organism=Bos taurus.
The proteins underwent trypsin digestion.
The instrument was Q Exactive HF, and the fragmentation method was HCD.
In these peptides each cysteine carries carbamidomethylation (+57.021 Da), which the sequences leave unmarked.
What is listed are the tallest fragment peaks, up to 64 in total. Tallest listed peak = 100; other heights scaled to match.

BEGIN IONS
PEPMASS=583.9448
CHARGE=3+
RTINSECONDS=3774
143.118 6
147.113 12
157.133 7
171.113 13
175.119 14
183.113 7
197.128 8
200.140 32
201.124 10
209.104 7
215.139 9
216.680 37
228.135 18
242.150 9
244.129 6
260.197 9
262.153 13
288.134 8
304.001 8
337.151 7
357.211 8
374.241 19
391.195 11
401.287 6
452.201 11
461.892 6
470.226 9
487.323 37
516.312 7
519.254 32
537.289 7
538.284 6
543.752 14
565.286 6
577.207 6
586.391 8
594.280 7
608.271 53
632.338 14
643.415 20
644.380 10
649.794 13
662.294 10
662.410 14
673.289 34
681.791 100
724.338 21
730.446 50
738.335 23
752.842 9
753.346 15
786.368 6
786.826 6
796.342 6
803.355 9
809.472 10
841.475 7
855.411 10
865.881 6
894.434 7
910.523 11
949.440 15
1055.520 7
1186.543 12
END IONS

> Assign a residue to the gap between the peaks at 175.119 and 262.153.
The separation is 87.034, consistent with serine (S) at residue mass 87.032.

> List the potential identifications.
- NLQAHYEDFLQESR [secure]

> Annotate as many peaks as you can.
175.119 y1; 200.140 a2; 228.135 b2; 262.153 y2; 391.195 y3; 519.254 y4; 632.338 y5; 752.842 y12-H2O++; 753.346 y12-H2O++ isotope; 894.434 y7; 1186.543 y9
Another precursor seems to contribute: TREGNDLYHEM[+15.9949]IESGVINLK (4+, m/z 584.29): 147.113 y1; 260.197 y2; 374.241 y3; 487.323 y4; 586.391 y5; 643.415 y6; 673.289 b6; 730.446 y7; 949.440 b8